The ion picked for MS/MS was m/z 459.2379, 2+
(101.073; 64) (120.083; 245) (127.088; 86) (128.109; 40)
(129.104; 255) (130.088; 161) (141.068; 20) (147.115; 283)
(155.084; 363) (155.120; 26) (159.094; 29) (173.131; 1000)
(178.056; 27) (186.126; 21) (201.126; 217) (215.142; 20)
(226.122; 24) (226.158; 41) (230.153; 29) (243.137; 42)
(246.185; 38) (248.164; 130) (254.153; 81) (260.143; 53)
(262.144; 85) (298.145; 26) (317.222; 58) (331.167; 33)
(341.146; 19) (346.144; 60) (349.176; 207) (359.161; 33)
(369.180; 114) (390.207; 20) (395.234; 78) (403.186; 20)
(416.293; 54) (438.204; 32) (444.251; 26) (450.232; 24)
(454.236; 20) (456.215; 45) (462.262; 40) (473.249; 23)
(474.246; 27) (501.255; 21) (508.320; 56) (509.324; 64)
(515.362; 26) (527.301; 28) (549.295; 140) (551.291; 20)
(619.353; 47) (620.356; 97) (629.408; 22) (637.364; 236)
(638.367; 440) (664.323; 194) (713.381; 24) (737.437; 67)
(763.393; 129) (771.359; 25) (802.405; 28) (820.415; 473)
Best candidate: PGVDSISDK
Chance of being right: 99%
Calculated mass: 916.4502 Da | Mass error: +12.1 ppm | Matched intensity: 64% | Backbone bonds with an ion: 8 of 8 | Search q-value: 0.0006 | Source protein: Phosphoglycerate kinase (pgk, A0A5F0N648) | Residues: 386-394 | Measured neutral mass: 916.461 Da | Cleavage: one end was not made by the enzyme
Fragment matches:
a_2	127.088
y_1-H2O	129.104
y_1-NH3	130.088
y_1	147.115
b_2	155.084
int. SI-CO	173.131
int. SI	201.126
a_3	226.158
b_3	254.153
y_2	262.144
y_3-H2O	331.167
y_3	349.176
int. GVDS	359.161
b_4	369.180
int. DSIS	403.186
b_5-H2O	438.204
y_4-H2O	444.251
parent-H2O 2+	450.232
b_5	456.215
y_4	462.262
y_5	549.295
b_6-H2O	551.291
y_6	664.323
y_7	763.393
b_8	771.359
y_8-H2O	802.405
y_8	820.415

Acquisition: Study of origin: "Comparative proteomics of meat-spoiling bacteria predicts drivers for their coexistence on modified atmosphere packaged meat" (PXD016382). Conditions of this sample: material: bacterial cells; medium: meat simulation medium; time: exponential growth phase. Proteins were digested with trypsin. Spectra were recorded on Q Exactive HF-X using HCD fragmentation.